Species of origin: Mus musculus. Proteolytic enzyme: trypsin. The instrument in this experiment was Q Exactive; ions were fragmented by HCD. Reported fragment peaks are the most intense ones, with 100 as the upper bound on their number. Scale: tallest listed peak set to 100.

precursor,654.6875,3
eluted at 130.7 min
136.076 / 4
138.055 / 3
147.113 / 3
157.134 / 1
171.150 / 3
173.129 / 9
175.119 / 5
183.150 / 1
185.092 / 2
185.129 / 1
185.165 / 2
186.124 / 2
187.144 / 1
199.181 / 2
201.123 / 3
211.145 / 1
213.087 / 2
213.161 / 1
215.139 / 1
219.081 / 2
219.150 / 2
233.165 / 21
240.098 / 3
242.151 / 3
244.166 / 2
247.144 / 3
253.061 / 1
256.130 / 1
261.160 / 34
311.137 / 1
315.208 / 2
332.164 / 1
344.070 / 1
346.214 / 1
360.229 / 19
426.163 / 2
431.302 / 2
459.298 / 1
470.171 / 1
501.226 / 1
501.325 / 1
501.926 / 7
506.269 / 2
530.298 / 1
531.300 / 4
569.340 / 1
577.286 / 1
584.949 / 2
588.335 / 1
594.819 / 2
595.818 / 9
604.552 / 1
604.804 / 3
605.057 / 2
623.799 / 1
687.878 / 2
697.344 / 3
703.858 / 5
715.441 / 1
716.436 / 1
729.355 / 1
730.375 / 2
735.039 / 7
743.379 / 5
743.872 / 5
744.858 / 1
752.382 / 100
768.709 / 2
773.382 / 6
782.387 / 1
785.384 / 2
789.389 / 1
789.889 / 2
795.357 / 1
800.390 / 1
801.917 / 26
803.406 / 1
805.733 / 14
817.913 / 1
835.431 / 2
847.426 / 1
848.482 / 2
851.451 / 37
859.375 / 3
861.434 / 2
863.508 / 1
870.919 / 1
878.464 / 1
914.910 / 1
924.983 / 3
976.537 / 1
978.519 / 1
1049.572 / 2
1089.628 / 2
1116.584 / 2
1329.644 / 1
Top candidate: LFVVPTDESQARIPYAR
Confidence: very high
Theoretical neutral mass: 1961.0371 Da | Share of listed intensity explained: 64% | Protein match: 5'-3' exonuclease PLD3 (Pld3, O35405) | Species: Mus musculus | Measured neutral mass: 1961.041 Da | Residues the ladder does not order: T6-D7, S9-I13, P14-A16
Labelled peaks: 136.08 (imm(Y)), 175.12 (y1), 183.15 (internal IP-CO), 211.15 (internal IP), 219.15 (internal FV-CO), 233.17 (a2), 247.14 (internal FV), 261.16 (b2), 332.16 (internal PYA), 346.21 (internal FVV), 360.23 (b3), 431.30 (a4), 459.30 (b4), 506.27 (y4), 531.30 (y9^2), 595.82 (y10^2), 703.86 (y12^2), 743.38 (y13-H2O^2), 743.87 (y13-NH3^2), 752.38 (y13^2), 801.92 (y14^2), 851.45 (y15^2), 924.98 (y16^2)